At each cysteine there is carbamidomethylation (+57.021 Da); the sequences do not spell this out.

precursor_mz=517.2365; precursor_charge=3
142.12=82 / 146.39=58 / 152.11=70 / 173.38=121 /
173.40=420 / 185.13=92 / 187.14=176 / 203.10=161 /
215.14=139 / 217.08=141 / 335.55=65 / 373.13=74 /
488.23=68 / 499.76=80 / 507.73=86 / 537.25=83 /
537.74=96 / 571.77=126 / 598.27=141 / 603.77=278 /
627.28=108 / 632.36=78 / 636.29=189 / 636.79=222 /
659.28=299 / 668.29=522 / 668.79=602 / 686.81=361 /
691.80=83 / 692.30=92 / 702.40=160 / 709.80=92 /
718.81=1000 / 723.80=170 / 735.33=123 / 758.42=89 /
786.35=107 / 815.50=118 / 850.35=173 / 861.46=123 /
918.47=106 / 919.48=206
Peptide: LTEDQLDHFRM[Oxidation]E (0.99)
Molecular formula: C65H100N18O24S
Calculated mass: 1548.6879 Da
Mass error: -0.1 ppm
Cleavages seen: 6 of 11
Protein: Pyruvate dehydrogenase E1 component (aceE, A0A0D8FY29)
Organism: Ferrimicrobium acidiphilum
Cleavage: one end was not made by the enzyme
Identified fragments:
187.14	a(2)
215.14	b(2)
537.25	y(8)-H2O++
537.74	y(8)-NH3++
571.77	y(9)-CH4SO++
598.27	y(4)
603.77	y(9)++
636.29	y(10)-CH4SO++
636.79	y(10)-CH4SO++ isotope
659.28	y(10)-H2O++
668.29	y(10)++
668.79	y(10)++ isotope
686.81	y(11)-CH4SO++
709.80	y(11)-H2O++
718.81	y(11)++
735.33	y(5)
850.35	y(6)

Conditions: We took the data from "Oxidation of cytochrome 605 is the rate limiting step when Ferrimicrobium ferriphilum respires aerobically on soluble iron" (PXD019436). Sample from Ferrimicrobium acidiphilum DSM 19497. Conditions of this sample: run type: fraction series; strain: DSM 19497; material: cells; fraction: basic reverse phase fraction 05. Digestion: trypsin. Precursors were fragmented using HCD; instrument: Orbitrap Fusion.